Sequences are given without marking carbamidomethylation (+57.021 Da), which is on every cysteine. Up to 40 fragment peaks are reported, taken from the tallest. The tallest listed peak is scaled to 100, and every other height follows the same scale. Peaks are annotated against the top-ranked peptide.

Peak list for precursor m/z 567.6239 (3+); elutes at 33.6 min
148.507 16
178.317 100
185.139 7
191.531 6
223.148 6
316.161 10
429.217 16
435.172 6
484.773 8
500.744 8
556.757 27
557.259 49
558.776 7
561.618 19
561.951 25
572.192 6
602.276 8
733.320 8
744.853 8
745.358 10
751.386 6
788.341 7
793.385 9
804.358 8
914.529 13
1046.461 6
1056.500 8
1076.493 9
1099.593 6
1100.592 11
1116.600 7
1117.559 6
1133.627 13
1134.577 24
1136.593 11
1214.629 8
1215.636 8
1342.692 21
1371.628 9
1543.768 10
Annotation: {"y6": 733.320, "y7 +A": 804.358, "y9^2+ +PV": 500.744, "y15^2+": 744.853, "z5": 602.276, "z7 +AD": 788.341, "z11^2+": 556.757, "z14 +TAS": 1371.628, "z16^2+ +LT": 793.385, "c10": 914.529, "c12 +AD": 1100.592, "c13 +N": 1214.629, "c14 +Q": 1342.692, "c16 +NS": 1543.768, "z10+H": 1056.500, "precursor-H2O^3+": 561.618, "precursor-NH3^3+": 561.951, "y15^2+ isotope": 745.358, "c13 isotope": 1215.636}
First choice: VLTTASGAPVADNQNSR
Confidence: secure, 99%
Mods: none
Formula: C69H117N23O27
Calculated mass: 1699.8489 Da
Precursor error: +0.6 ppm
Cleavages seen: 11 of 16
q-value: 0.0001
Measured neutral mass: 1699.850 Da
Order taken from the database: T4-S6, G7-A8, P9-V10, N15-S16

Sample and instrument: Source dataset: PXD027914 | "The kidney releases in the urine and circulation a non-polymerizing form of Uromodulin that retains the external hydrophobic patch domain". Sample conditions: organism: Homo sapiens; method: Orbitrap Fusion Lumos, trypsin digest, EThcD. The proteins underwent trypsin digestion. Fragmentation | EThcD.